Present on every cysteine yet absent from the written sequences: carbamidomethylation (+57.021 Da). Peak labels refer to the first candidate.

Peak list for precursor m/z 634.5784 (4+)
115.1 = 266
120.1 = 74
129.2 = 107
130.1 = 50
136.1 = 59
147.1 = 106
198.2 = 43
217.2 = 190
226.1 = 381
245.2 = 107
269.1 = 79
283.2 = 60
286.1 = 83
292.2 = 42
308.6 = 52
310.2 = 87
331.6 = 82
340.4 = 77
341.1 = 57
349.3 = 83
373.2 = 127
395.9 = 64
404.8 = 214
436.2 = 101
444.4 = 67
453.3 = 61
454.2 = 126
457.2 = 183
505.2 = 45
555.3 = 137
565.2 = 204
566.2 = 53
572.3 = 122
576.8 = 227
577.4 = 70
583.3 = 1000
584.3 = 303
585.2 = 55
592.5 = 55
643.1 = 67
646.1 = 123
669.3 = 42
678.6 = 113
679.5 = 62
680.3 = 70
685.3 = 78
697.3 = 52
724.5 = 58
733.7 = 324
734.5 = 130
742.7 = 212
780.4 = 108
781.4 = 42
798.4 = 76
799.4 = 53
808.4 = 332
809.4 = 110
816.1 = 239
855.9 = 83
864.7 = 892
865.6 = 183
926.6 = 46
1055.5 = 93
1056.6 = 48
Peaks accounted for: 147.1 = y1; 310.2 = y2; 457.2 = y3; 572.3 = y4; 685.3 = y5; 798.4 = y6; 926.6 = y7; 1055.5 = y8; 592.5 = y9^2; 643.1 = y10^2; 678.6 = y11^2; 816.1 = y13^2; 864.7 = y14^2; 576.8 = y14^3; 286.1 = b2; 454.2 = b4; 583.3 = b5; 680.3 = b6; 808.4 = b7; 404.8 = b7^2; 453.3 = b8^2; 129.2 = y1-H2O; 269.1 = b2-NH3; 436.2 = b4-H2O; 565.2 = b5-H2O; 555.3 = a5 or y4-NH3; 742.7 = y12^2 or b19^3; 780.4 = y6-H2O or a7; 120.1 = Imm-F; 136.1 = Imm-Y; 584.3 = b5 13C; 809.4 = b7 13C; 1056.6 = y8 13C
ID: ERPAEPQPFQATKEQLLDFYK
Probability correct: 0.99
Mods: none
Formula: C116H175N29O35
Monoisotopic mass: 2534.2805 Da
Precursor mass error: +1.6 ppm
Share of listed intensity explained: 65%
Backbone bonds with an ion: 17 of 20
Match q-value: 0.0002
Protein: Pyruvate dehydrogenase E1 component subunit alpha (pdhA, A0A147HUL1)

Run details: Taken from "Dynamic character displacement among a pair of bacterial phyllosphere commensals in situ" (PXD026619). The study covers Rhizobium sp. Leaf68 and Sphingomonas sp. Leaf257. Enzyme used for proteolysis: trypsin. Spectra from Orbitrap Fusion, fragmentation method HCD. MS2 resolution: low (0.5 m/z tolerance).